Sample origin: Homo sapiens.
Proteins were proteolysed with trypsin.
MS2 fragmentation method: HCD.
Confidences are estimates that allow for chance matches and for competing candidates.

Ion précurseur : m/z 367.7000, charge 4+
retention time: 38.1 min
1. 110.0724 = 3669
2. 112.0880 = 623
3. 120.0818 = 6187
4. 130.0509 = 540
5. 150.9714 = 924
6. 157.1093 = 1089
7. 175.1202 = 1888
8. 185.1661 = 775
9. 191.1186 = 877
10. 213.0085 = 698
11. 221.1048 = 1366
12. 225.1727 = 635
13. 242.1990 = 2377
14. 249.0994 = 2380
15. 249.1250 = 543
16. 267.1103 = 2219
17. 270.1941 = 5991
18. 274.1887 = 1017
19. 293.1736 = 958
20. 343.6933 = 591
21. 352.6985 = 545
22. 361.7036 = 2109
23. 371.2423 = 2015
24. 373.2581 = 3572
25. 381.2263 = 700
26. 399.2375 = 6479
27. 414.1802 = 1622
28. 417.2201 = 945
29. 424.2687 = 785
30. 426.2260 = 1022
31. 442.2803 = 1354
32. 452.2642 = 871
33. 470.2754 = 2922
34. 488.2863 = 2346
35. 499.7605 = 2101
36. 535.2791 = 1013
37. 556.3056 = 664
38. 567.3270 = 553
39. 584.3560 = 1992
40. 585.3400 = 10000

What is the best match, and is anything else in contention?
* RLEAFEHPN[Deamidated]VVR [99%]

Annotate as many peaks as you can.
y1+ = 175.1202, y2+ = 274.1887, y3+ = 373.2581, y4+ = 488.2863, y5+ = 585.3400, y5++ = 293.1736, y6++ = 361.7036, y7++ = 426.2260, y8++ = 499.7605, y9++ = 535.2791, b2+ = 270.1941, b3+ = 399.2375, b4+ = 470.2754, y1-H2O+ = 157.1093, y7-H2O++ = 417.2201, b3-H2O+ = 381.2263, b3-H2O++ = 191.1186, b4-H2O+ = 452.2642, a2+ = 242.1990, a3+ = 371.2423, a4+ = 442.2803, internal-EH-H2O = 249.0994, internal-EH = 267.1103, internal-FEH = 414.1802, immonium H = 110.0724, immonium R-NH3 = 112.0880, immonium F = 120.0818

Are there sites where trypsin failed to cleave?
Count: 1. Location: after R1.

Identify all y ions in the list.
y1, y2, y3, y4, y5, y6, y7, y8 and y9.